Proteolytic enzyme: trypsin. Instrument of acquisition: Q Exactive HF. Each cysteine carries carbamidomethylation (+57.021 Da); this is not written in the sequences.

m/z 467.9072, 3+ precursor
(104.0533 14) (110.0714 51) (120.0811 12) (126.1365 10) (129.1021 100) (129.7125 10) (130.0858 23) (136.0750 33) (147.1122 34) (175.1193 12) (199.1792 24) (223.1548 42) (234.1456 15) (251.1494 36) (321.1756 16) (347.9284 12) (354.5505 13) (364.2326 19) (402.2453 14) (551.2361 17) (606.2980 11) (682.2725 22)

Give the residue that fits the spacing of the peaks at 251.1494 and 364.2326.
The spacing comes out at 113.0832. That corresponds to leucine or isoleucine (L/I), residue mass 113.0841.

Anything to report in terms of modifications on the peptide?
No modification to report.

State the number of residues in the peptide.
12 amino acid residues.

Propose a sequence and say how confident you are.
HIIIDKMDDSSK
Posterior probability: 99%

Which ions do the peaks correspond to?
104.0533 imm M | 110.0714 imm H | 129.1021 y1-H2O | 130.0858 y1-NH3 | 147.1122 y1 | 223.1548 a2 | 234.1456 y2 | 251.1494 b2 | 321.1756 y3 | 364.2326 b3 | 682.2725 y6

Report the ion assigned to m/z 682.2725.
The ion at m/z 682.2725 is y6, corresponding to the last 6 residues (MDDSSK), charge 1+.